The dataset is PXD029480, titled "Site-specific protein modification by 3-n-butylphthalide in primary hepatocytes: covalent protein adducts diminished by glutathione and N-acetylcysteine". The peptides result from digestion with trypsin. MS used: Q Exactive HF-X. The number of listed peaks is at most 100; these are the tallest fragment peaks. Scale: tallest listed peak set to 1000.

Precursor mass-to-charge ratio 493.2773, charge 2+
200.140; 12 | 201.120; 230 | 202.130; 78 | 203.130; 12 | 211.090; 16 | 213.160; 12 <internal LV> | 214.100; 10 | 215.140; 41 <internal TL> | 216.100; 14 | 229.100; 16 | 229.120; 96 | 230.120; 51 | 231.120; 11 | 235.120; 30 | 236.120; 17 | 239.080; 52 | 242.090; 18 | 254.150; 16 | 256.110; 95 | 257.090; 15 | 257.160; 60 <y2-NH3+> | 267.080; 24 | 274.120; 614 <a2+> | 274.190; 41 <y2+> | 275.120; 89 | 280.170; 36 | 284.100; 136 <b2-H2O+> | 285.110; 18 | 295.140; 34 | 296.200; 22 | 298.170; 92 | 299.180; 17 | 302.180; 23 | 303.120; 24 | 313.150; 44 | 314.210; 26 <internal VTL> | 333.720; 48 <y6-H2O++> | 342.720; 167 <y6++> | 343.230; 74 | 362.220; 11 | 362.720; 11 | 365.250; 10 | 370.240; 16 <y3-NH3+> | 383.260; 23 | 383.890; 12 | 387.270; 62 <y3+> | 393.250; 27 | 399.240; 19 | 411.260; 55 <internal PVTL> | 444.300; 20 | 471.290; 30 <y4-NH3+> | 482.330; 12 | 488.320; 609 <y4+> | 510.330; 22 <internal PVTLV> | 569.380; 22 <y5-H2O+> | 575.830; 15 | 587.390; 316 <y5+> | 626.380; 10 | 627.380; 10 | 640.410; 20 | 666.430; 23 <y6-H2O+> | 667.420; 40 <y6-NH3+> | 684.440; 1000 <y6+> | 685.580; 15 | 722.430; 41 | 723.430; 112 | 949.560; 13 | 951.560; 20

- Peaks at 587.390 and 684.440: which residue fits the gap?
  The observed gap, 97.050, agrees with the residue mass of proline (P), 97.053.

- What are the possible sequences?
  1) DWPVTLVR: confident, 99%

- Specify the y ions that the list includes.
  y2, y3, y4, y5 and y6.